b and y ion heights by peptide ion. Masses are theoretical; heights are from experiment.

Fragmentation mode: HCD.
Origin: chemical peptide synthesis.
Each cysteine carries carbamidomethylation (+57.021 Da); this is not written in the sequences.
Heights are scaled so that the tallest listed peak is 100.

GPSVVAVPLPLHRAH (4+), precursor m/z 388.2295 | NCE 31
155.081 4 b2
156.077 37 y1
227.114 4 y2
242.114 5 b3
260.641 9 y4^2
314.187 9 y8^3
317.183 6 y5^2
341.182 4 b4
365.709 100 y6^2
383.215 9 y3
422.251 19 y7^2
440.250 6 b5
470.777 22 y8^2
511.287 16 b6
520.274 34 y4
633.358 14 y5
730.411 81 y6

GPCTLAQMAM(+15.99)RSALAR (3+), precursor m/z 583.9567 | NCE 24
155.081 12 b2
175.119 5 y1
315.112 27 b3
416.160 7 b4
446.245 8 y8^2
511.765 10 y9^2
529.244 7 b5
575.795 36 y10^2
600.281 4 b6
611.313 100 y11^2
667.855 57 y12^2
718.379 98 y13^2
798.394 56 y14^2

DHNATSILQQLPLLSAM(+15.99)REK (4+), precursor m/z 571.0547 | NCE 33
147.113 15 y1
253.093 26 b2
354.199 3 y9^3
367.136 21 b3
425.726 9 y7^2
426.714 3 b8^2
432.257 2 y3
438.173 27 b4
482.268 2 y8^2
530.795 100 y9^2
539.221 20 b5
587.337 38 y10^2
626.253 44 b6
650.329 13 y5
651.366 24 y11^2
715.395 31 y12^2
716.383 11 b13^2
737.361 36 y6
739.337 51 b7
771.937 19 y13^2
772.925 4 b14^2
850.445 28 y7
852.421 20 b8
963.529 9 y8
980.480 3 b9
1060.582 64 y9
1173.666 7 y10